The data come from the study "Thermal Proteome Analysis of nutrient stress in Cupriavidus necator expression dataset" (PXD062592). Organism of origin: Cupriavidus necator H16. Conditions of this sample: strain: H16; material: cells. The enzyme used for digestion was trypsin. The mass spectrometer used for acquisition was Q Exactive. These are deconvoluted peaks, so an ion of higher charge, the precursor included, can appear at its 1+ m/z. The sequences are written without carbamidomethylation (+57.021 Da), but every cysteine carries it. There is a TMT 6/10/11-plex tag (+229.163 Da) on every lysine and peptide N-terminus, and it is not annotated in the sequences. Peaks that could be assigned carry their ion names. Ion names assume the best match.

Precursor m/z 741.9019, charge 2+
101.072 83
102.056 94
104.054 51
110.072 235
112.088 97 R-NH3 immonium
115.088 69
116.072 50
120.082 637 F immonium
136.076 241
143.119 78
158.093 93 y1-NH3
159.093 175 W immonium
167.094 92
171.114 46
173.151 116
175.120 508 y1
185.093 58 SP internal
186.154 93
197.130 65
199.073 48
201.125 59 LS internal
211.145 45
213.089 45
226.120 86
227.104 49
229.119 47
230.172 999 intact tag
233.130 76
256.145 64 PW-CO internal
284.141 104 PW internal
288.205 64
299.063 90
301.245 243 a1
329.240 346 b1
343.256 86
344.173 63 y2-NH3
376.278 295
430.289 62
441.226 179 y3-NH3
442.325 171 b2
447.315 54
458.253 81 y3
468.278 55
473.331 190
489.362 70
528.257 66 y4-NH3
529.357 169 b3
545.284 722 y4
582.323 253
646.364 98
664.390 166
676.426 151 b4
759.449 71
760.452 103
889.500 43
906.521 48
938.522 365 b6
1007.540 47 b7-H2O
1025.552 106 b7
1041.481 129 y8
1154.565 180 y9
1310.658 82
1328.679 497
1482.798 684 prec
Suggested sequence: VLSFFDSPWR
Estimated probability: 0.99
Mods: only the fixed ones
Formula: C69[13C]4H104N15[15N]O17
Intensity explained: 62%
Bonds covered: 7 of 9
Observed mass: 1481.789 Da
Order not shown by the fragments: F5-D6, P8-W9